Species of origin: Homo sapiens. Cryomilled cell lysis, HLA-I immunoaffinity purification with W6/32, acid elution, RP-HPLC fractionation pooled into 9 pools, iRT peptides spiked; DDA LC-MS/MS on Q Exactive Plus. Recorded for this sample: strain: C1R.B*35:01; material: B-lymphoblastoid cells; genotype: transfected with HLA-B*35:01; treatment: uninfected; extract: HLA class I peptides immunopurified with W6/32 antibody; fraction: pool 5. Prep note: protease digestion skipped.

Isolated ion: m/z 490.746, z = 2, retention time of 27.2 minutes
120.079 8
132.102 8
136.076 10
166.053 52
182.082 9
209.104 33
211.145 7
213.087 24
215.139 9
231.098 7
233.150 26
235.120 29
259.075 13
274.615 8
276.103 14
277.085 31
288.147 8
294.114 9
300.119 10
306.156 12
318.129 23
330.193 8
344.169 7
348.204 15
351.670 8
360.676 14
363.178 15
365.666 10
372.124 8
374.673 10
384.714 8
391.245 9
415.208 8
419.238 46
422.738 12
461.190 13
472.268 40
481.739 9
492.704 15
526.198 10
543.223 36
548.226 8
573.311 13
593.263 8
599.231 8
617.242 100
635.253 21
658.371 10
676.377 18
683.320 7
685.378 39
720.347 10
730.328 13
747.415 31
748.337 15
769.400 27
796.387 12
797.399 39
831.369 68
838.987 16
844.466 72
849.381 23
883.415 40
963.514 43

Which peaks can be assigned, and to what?
y1 132.102, y2 233.150, b2 209.104, b4 461.190, b4++ 231.098, b5 548.226, b5++ 274.615, b6 635.253, b6++ 318.129, b7 748.337, b7++ 374.673, b8 849.381, y2-H2O 215.139, b6-H2O 617.242, b7-H2O 730.328, b7-H2O++ 365.666, b8-H2O 831.369, a7 720.347, prec-H2O++ 481.739

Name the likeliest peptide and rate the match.
HADHSSLTL, probability 99%

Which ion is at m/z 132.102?
Peak at m/z 132.102, assigned y1: the last residue (L), charge 1+.

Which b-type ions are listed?
b2, b4, b5, b6, b7 and b8.

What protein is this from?
E3 ubiquitin-protein ligase HUWE1 (HUWE1, Q7Z6Z7), residues 2522 to 2530.

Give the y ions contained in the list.
y1 and y2.